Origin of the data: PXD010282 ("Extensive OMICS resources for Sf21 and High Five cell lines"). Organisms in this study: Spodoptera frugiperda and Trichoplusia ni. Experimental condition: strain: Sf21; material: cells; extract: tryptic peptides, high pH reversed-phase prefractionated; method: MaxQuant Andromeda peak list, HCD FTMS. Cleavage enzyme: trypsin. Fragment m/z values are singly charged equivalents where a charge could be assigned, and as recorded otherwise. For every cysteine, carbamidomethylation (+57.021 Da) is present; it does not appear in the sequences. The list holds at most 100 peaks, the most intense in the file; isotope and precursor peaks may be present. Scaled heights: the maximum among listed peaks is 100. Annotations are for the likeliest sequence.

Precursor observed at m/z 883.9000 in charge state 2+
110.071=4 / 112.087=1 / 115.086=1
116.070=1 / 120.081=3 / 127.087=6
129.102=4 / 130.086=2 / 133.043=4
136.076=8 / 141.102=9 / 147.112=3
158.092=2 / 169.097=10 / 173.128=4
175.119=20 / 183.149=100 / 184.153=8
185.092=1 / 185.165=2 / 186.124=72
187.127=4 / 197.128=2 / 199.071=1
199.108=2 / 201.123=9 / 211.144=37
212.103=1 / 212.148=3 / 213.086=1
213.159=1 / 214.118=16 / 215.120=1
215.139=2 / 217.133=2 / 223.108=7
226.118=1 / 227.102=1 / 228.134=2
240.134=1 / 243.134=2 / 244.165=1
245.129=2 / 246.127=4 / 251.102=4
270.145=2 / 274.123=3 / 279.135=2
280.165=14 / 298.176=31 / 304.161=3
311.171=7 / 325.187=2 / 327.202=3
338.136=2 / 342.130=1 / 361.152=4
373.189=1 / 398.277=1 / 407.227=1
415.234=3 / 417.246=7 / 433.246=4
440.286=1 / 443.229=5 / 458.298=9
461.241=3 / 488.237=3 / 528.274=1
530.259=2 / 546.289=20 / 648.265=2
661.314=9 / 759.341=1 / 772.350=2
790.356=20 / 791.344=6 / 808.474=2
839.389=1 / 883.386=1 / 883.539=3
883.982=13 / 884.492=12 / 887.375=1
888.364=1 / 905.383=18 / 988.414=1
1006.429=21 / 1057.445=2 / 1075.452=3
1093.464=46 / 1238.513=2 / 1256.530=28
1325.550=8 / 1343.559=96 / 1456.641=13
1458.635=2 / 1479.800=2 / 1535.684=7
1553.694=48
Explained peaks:
m/z 175.12: y1
m/z 304.16: y2
m/z 417.25: y3
m/z 546.29: y4
m/z 661.31: y5
m/z 790.36: y6
m/z 905.38: y7
m/z 1006.43: y8
m/z 1093.46: y9
m/z 1256.53: y10
m/z 1343.56: y11
m/z 1456.64: y12
m/z 1553.69: y13
m/z 214.12: b2
m/z 311.17: b3
m/z 158.09: y1-NH3
m/z 528.27: y4-H2O
m/z 772.35: y6-H2O
m/z 887.38: y7-H2O
m/z 888.36: y7-NH3
m/z 988.41: y8-H2O
m/z 1075.45: y9-H2O
m/z 1238.51: y10-H2O
m/z 1325.55: y11-H2O
m/z 1535.68: y13-H2O
m/z 407.23: b4-NH3
m/z 186.12: a2
m/z 173.13: int IS-CO
m/z 183.15: int PI-CO
m/z 197.13: int VP
m/z 201.12: int IS
m/z 211.14: int PI
m/z 215.14: int EI-CO
m/z 223.11: int SY-CO
m/z 243.13: int EI
m/z 251.10: int SY
m/z 280.17: int PIS-H2O
m/z 298.18: int PIS
m/z 338.14: int SYS
m/z 461.24: int PISY
m/z 112.09: Imm-R-NH3
m/z 136.08: Imm-Y
m/z 184.15: int PI-CO iso1
m/z 187.13: a2 iso1
m/z 212.15: int PI iso1
m/z 215.12: b2 iso1
Proposed peptide: NVPISYSTDEDEIER (0.90)
Chemical formula: C74H115N19O31
Error: -8.6 ppm
Protein match: Importin subunit alpha (LOC126912176, A0A2H1V517)
Order taken from the database: N1-V2